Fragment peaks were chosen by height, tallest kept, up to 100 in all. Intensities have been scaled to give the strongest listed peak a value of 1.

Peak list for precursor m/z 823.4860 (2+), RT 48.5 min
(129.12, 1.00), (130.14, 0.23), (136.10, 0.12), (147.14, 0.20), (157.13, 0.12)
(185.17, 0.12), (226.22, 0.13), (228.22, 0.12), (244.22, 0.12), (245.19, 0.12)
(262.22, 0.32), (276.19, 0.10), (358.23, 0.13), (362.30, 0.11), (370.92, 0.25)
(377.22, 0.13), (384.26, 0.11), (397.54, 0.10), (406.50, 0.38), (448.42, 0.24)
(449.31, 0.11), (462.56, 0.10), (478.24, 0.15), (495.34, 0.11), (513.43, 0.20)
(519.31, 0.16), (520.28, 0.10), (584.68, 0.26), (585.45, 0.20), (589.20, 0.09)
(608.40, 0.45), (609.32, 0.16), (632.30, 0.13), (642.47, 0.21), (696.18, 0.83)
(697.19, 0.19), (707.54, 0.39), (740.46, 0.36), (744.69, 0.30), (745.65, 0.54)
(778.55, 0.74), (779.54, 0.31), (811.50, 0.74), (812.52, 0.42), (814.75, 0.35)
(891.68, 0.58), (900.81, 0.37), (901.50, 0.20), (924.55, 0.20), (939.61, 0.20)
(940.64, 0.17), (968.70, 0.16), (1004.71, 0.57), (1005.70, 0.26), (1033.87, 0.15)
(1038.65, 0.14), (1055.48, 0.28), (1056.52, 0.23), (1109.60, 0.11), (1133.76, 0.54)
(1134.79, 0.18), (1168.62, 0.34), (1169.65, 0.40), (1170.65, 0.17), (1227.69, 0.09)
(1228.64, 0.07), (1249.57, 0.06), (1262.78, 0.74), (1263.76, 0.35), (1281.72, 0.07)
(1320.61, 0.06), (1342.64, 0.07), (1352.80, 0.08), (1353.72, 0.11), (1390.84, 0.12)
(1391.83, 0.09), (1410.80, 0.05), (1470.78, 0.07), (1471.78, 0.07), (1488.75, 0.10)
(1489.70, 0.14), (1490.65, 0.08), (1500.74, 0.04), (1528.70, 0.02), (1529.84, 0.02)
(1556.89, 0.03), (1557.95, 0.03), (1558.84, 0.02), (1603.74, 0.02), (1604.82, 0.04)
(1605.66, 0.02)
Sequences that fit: {"VGVKEELLAVGKFTR": "very strong"}
Formula: C75H128N20O21; Matched intensity: 49%; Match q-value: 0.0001; Precursor neutral mass: 1644.957 Da; Residues whose order the peaks leave open: V1-G2, G11-F13, T14-R15
Peak assignments: 276.19 (y2), 608.40 (y5), 707.54 (y6), 778.55 (y7), 891.68 (y8), 1004.71 (y9), 1133.76 (y10), 1262.78 (y11), 1390.84 (y12), 696.18 (y12++), 745.65 (y13++), 157.13 (b2), 384.26 (b4), 513.43 (b5), 642.47 (b6), 939.61 (b9), 1038.65 (b10), 495.34 (b5-H2O), 1352.80 (b13-H2O), 129.12 (a2), 228.22 (a3), 814.75 (p-H2O++), 609.32 (y5 M+1), 779.54 (y7 M+1), 1005.70 (y9 M+1), 1134.79 (y10 M+1), 1263.76 (y11 M+1), 1391.83 (y12 M+1)

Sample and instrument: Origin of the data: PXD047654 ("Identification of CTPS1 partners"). Sample source (organism): Homo sapiens. The study asks which proteins associate with the CTP synthetase CTPS1. GFP-tagged CTPS1 or GFP alone was stably expressed in CTPS1-knockout HEK293T cells and pulled down with anti-GFP beads for interactor identification by LC-MS/MS, with four independent samples per bait. Sample details: strain: HEK293T; material: cells; extract: GFP-Trap immunoprecipitate, on-bead tryptic digest. Protease for the digest: trypsin. Recorded with HCD fragmentation (instrument: Orbitrap Fusion). Fragment tolerance: 0.5 m/z.